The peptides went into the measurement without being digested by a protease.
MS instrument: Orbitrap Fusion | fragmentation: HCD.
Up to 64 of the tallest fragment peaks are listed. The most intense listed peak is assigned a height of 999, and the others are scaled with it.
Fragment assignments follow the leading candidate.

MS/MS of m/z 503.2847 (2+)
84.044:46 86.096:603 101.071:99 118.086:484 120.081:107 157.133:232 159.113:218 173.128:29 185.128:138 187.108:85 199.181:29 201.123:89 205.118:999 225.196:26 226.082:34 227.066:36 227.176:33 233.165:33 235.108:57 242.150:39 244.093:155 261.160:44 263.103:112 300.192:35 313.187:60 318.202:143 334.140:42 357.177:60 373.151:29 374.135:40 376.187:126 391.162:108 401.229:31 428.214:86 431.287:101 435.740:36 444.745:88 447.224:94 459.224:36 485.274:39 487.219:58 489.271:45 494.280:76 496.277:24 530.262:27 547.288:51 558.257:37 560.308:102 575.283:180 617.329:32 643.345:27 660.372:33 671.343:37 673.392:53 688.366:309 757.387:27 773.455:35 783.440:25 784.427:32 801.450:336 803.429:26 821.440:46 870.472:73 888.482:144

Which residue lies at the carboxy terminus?
V = valine.

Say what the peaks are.
y1 +V 118.086
y2 +S 205.118
y3 +L 318.202
y4 +L 431.287
y7 +QDF 821.440
b2 +AL 185.128
b3 +Q 313.187
b4 +D 428.214
b5 +F 575.283
b6 +L 688.366
b7 +L 801.450
b8 +S 888.482
y2-H2O 187.108
y3-H2O 300.192
y7-H2O 803.429
b5-NH3 558.257
b6-NH3 671.343
b7-H2O 783.440
b7-NH3 784.427
b8-H2O 870.472
a2 157.133
a5 547.288
a6 660.372
a7 773.455
parent-H2O²⁺ 494.280
int. LS-CO 173.128
int. LL-CO 199.181
int. LS 201.123
int. LL 227.176
int. FL-CO 233.165
int. DF-CO 235.108
int. LQ 242.150
int. QD 244.093
int. FL 261.160
int. DF 263.103
int. LQD 357.177
int. DFL 376.187
int. QDF 391.162
int. DFLL 489.271
Q-NH3 immonium 84.044
L/I immonium 86.096
Q immonium 101.071
F immonium 120.081

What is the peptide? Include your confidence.
ALQDFLLSV (99%)